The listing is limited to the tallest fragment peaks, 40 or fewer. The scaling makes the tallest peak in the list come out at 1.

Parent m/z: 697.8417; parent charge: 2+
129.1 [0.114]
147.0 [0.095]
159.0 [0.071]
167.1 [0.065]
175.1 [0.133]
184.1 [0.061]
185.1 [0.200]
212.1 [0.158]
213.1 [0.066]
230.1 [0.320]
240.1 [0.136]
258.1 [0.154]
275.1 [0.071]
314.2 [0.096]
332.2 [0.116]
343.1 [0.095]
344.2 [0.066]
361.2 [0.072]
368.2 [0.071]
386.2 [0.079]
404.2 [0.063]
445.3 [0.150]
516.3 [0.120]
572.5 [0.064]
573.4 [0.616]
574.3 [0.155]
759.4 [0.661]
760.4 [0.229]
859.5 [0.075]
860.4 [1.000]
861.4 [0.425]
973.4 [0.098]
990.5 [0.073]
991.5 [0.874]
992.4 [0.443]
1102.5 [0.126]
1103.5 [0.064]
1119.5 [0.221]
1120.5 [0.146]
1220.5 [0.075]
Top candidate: SSTQMTWGALFR(+10.01), probability 0.99
PTMs: a heavy SILAC label on R12
Molecular formula: C55[13C]6H93N13[15N]4O18S
Monoisotopic mass: 1393.6688 Da
Cleavages seen: 10 of 11
Taxon: Homo sapiens
Stretches of unproven order: none
Peak assignments: 147.0 = a2, 159.0 = W immonium, 167.1 = y1-H2O, 175.1 = b2, 185.1 = y1, 258.1 = b3-H2O, 314.2 = y2-H2O, 332.2 = y2, 386.2 = b4-H2O, 404.2 = b4, 445.3 = y3, 516.3 = y4, 573.4 = y5, 574.3 = y5 isotope, 759.4 = y6, 760.4 = y6 isotope, 860.4 = y7, 861.4 = y7 isotope, 973.4 = y8-H2O, 991.5 = y8, 992.4 = y8 isotope, 1102.5 = y9-NH3, 1103.5 = y9-NH3 isotope, 1119.5 = y9, 1120.5 = y9 isotope, 1220.5 = y10

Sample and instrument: Sample: Homo sapiens. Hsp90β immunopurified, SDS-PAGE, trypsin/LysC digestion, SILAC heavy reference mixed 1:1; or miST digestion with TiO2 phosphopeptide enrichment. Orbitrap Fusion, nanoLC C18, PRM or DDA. Acquisition was done on Orbitrap Fusion. MS2 resolution: low (0.5 m/z tolerance).